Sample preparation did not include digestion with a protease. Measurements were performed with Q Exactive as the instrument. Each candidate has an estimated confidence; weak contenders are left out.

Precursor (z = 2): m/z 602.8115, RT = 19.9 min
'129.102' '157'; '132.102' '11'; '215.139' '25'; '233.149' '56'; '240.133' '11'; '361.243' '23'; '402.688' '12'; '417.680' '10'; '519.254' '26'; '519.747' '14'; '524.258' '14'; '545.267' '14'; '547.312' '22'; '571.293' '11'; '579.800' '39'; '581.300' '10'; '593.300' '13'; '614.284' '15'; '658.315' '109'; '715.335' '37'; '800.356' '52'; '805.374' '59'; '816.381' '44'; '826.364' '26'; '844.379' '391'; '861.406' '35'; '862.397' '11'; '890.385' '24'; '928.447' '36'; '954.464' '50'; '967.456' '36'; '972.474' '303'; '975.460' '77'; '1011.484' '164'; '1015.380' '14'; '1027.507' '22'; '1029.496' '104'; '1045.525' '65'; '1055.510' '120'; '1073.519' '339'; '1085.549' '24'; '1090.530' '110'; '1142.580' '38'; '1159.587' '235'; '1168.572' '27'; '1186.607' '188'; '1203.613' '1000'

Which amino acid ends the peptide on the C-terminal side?
Leucine or isoleucine (L/I).

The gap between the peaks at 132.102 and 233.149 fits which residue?
Peak-to-peak difference 101.047; matches threonine (T), residue mass 101.048.

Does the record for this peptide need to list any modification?
None.

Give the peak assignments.
ion	m/z
y1+ +L	132.102
y2+ +T	233.149
y3+ +K	361.243
y5+ +GE	547.312
b6+	658.315
b7+ +G	715.335
b8+ +E	844.379
b9+ +K	972.474
b10+ +T	1073.519
y2-H2O+	215.139
y10-H2O+	1085.549
b8-H2O+	826.364
b9-H2O+	954.464
b10-H2O+	1055.510
a8+	816.381
a10+	1045.525

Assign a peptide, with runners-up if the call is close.
TPRTSDGEKTL - very strong

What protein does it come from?
Ubiquitin carboxyl-terminal hydrolase 38 (USP38, Q8NB14), residues 575 to 585.

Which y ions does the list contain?
y1, y2, y3 and y5.